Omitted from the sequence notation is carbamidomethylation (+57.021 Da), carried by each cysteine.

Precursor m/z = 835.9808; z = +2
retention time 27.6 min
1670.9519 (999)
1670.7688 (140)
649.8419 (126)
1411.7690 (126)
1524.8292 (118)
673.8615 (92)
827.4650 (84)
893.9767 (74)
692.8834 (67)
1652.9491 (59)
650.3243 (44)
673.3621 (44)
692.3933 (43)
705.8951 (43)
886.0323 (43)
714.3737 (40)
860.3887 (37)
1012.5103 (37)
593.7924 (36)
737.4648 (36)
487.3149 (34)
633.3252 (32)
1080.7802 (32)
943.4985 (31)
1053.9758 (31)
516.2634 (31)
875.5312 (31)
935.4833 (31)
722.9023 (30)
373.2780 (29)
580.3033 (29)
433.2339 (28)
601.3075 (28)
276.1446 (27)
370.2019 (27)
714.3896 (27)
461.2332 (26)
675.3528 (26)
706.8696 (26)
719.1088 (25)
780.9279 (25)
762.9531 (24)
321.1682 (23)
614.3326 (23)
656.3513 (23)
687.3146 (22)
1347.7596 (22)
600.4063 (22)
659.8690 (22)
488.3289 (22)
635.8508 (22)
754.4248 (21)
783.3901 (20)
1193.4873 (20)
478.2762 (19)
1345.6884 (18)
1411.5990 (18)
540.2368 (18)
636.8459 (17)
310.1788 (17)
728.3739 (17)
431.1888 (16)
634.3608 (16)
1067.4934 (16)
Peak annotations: 373.2780 is y3 +IIK; 487.3149 is y4 +N; 600.4063 is y5 +L; 737.4648 is y6 +H; 1345.6884 is y11; 673.3621 is y11^2; 722.9023 is y12^2 +V; 634.3608 is b6; 649.8419 is b11^2; 1411.7690 is b12 +I; 1524.8292 is b13 +I; 714.3737 is y12-NH3^2; 754.4248 is b13-NH3^2; 827.4650 is prec-NH3^2; 1670.9519 is prec; 478.2762 is HLNI internal
Candidate: LIVGHNYHHLNIIK
Estimated confidence: 99%
Precursor mass error: +3.2 ppm
Share of listed intensity explained: 53%
Bond coverage: 9 of 13
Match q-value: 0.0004
Protein: DinB family protein (D1632_07215, A0A3M7L9K0)
Residues: 147-160
Organism: Chryseobacterium nematophagum
Measured neutral mass: 1669.947 Da

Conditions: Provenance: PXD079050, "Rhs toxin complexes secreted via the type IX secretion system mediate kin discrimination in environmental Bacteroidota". The sample comes from Chryseobacterium nematophagum. Experimental condition: material: culture supernatant (secreted proteins); time: overnight culture; extract: TCA precipitation. Digestion enzyme: trypsin. The instrument in this experiment was timsTOF HT.